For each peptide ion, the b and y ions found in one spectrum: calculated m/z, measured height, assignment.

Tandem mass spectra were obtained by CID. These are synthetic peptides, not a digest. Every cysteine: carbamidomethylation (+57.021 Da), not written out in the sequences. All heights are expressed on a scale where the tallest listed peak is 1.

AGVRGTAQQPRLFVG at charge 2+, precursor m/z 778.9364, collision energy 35
mz: 228.134, rel_int: 0.005, label: b(3)+; mz: 307.174, rel_int: 0.002, label: b(7)++; mz: 322.176, rel_int: 0.017, label: y(3)+; mz: 371.204, rel_int: 0.014, label: b(8)++; mz: 384.235, rel_int: 0.130, label: b(4)+; mz: 435.233, rel_int: 0.021, label: b(9)++
mz: 435.260, rel_int: 0.021, label: y(4)+; mz: 441.257, rel_int: 0.039, label: b(5)+; mz: 508.288, rel_int: 0.017, label: y(9)++; mz: 542.305, rel_int: 0.047, label: b(6)+; mz: 561.810, rel_int: 0.526, label: b(11)++; mz: 587.322, rel_int: 0.054, label: y(11)++
mz: 591.361, rel_int: 0.080, label: y(5)+; mz: 613.342, rel_int: 0.160, label: b(7)+; mz: 618.352, rel_int: 0.091, label: b(12)++; mz: 665.373, rel_int: 0.096, label: y(12)++; mz: 688.414, rel_int: 0.762, label: y(6)+; mz: 691.886, rel_int: 0.239, label: b(13)++
mz: 714.907, rel_int: 0.125, label: y(13)++; mz: 741.400, rel_int: 1.000, label: b(8)+; mz: 741.420, rel_int: 1.000, label: b(14)++; mz: 743.418, rel_int: 0.161, label: y(14)++; mz: 816.473, rel_int: 0.210, label: y(7)+; mz: 869.459, rel_int: 0.852, label: b(9)+
mz: 944.531, rel_int: 0.170, label: y(8)+; mz: 966.512, rel_int: 0.020, label: b(10)+; mz: 1015.568, rel_int: 0.236, label: y(9)+; mz: 1116.616, rel_int: 0.143, label: y(10)+; mz: 1122.613, rel_int: 0.017, label: b(11)+; mz: 1173.637, rel_int: 0.826, label: y(11)+
mz: 1235.697, rel_int: 0.003, label: b(12)+; mz: 1382.765, rel_int: 0.005, label: b(13)+; mz: 1428.807, rel_int: 0.002, label: y(13)+

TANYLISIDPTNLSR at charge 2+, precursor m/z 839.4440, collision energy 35
mz: 262.151, rel_int: 0.019, label: y(2)+; mz: 287.135, rel_int: 0.011, label: b(3)+; mz: 375.235, rel_int: 0.020, label: y(3)+; mz: 450.198, rel_int: 0.044, label: b(4)+; mz: 458.248, rel_int: 0.003, label: y(8)++; mz: 489.278, rel_int: 0.016, label: y(4)+
mz: 501.764, rel_int: 0.010, label: y(9)++; mz: 558.306, rel_int: 0.017, label: y(10)++; mz: 563.282, rel_int: 0.129, label: b(5)+; mz: 590.326, rel_int: 0.013, label: y(5)+; mz: 676.366, rel_int: 0.245, label: b(6)+; mz: 687.378, rel_int: 0.439, label: y(6)+
mz: 696.380, rel_int: 0.019, label: y(12)++; mz: 753.402, rel_int: 0.032, label: y(13)++; mz: 763.398, rel_int: 0.081, label: b(7)+; mz: 788.920, rel_int: 0.005, label: y(14)++; mz: 802.405, rel_int: 0.999, label: y(7)+; mz: 876.483, rel_int: 0.092, label: b(8)+
mz: 915.489, rel_int: 0.264, label: y(8)+; mz: 991.509, rel_int: 0.148, label: b(9)+; mz: 1002.521, rel_int: 1.000, label: y(9)+; mz: 1088.562, rel_int: 0.003, label: b(10)+; mz: 1115.605, rel_int: 0.410, label: y(10)+; mz: 1189.610, rel_int: 0.010, label: b(11)+
mz: 1228.690, rel_int: 0.105, label: y(11)+; mz: 1303.653, rel_int: 0.015, label: b(12)+; mz: 1391.753, rel_int: 0.021, label: y(12)+; mz: 1416.737, rel_int: 0.049, label: b(13)+; mz: 1503.769, rel_int: 0.017, label: b(14)+; mz: 1505.796, rel_int: 0.004, label: y(13)+

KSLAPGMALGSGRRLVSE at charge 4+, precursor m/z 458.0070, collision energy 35
mz: 148.060, rel_int: 0.040, label: y(1)+; mz: 165.113, rel_int: 0.001, label: b(3)++; mz: 216.134, rel_int: 0.004, label: b(2)+; mz: 235.092, rel_int: 0.011, label: y(2)+; mz: 249.158, rel_int: 0.028, label: b(5)++; mz: 272.828, rel_int: 0.004, label: y(7)+++
mz: 277.668, rel_int: 0.041, label: b(6)++; mz: 302.177, rel_int: 0.007, label: y(5)++; mz: 320.846, rel_int: 0.006, label: y(9)+++; mz: 329.218, rel_int: 0.122, label: b(3)+; mz: 334.161, rel_int: 0.013, label: y(3)+; mz: 343.189, rel_int: 0.094, label: b(7)++
mz: 358.540, rel_int: 0.208, label: y(10)+++; mz: 378.707, rel_int: 0.303, label: b(8)++; mz: 380.227, rel_int: 0.032, label: y(6)++; mz: 382.219, rel_int: 0.388, label: y(11)+++; mz: 400.255, rel_int: 0.256, label: b(4)+; mz: 408.738, rel_int: 0.049, label: y(7)++
mz: 409.561, rel_int: 0.025, label: b(13)+++; mz: 425.899, rel_int: 0.096, label: y(12)+++; mz: 435.249, rel_int: 0.209, label: b(9)++; mz: 447.245, rel_int: 0.006, label: y(4)+; mz: 452.254, rel_int: 0.031, label: y(8)++; mz: 461.594, rel_int: 0.003, label: b(14)+++
mz: 463.760, rel_int: 0.007, label: b(10)++; mz: 477.258, rel_int: 0.417, label: y(14)+++; mz: 480.765, rel_int: 1.000, label: y(9)++; mz: 497.308, rel_int: 0.011, label: b(5)+; mz: 499.289, rel_int: 0.018, label: b(15)+++; mz: 500.937, rel_int: 0.025, label: y(15)+++
mz: 507.276, rel_int: 0.018, label: b(11)++; mz: 532.312, rel_int: 0.045, label: b(16)+++; mz: 535.787, rel_int: 0.007, label: b(12)++; mz: 537.307, rel_int: 0.660, label: y(10)++; mz: 554.330, rel_int: 0.341, label: b(6)+; mz: 561.323, rel_int: 0.066, label: b(17)+++
mz: 572.825, rel_int: 0.661, label: y(11)++; mz: 603.346, rel_int: 0.021, label: y(5)+; mz: 613.837, rel_int: 0.056, label: b(13)++; mz: 638.346, rel_int: 0.137, label: y(12)++; mz: 666.856, rel_int: 0.196, label: y(13)++; mz: 685.370, rel_int: 0.243, label: b(7)+
mz: 691.888, rel_int: 0.006, label: b(14)++; mz: 715.383, rel_int: 0.041, label: y(14)++; mz: 748.430, rel_int: 0.002, label: b(15)++; mz: 750.901, rel_int: 0.009, label: y(15)++; mz: 756.407, rel_int: 0.187, label: b(8)+; mz: 759.447, rel_int: 0.007, label: y(6)+
mz: 807.443, rel_int: 0.001, label: y(16)++; mz: 816.469, rel_int: 0.002, label: y(7)+; mz: 841.480, rel_int: 0.001, label: b(17)++; mz: 869.491, rel_int: 0.001, label: b(9)+; mz: 903.501, rel_int: 0.001, label: y(8)+; mz: 926.513, rel_int: 0.001, label: b(10)+
mz: 1013.545, rel_int: 0.001, label: b(11)+; mz: 1070.566, rel_int: 0.001, label: b(12)+